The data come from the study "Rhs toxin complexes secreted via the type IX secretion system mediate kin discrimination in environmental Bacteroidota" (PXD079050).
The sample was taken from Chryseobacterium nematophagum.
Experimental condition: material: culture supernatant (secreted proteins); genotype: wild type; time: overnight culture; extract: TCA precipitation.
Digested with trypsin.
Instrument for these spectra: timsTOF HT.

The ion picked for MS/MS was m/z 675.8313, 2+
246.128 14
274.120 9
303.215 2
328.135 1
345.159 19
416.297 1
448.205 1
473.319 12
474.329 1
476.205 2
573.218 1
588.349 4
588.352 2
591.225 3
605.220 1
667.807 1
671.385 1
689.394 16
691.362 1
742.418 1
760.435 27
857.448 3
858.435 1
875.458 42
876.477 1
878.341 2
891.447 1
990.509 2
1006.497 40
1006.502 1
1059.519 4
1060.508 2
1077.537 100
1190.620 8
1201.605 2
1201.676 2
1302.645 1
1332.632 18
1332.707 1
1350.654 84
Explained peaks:
y10 1077.537
precursor 1350.654
y8 875.458
y9 1006.497
y7 760.435
b3 345.159
y6 689.394
a2 246.128
y4 473.319
b2 274.120
y11 1190.620
y10-18 1059.519
y5 588.349
b5 591.225
y8-18 857.448
b8 878.341
y10-17 1060.508
b4 476.205
y2 303.215
y8-17 858.435
b5-18 573.218
y3 416.297
y7-18 742.418
y6-18 671.385
a4 448.205
Proposed sequence: C[Carbamidomethyl]IAMDATDGLKR
Posterior probability: 0.99
PTMs: carbamidomethylation on C1 | Calculated mass: 1349.6432 Da | Intensity explained: 91% | Bond coverage: 10 of 11 | From protein: ATP synthase subunit beta (atpD, A0A3M7TGU0) | Location: 59-70 | Protein's organism: Chryseobacterium nematophagum | Neutral mass: 1349.648 Da | Stretches of unproven order: K11-R12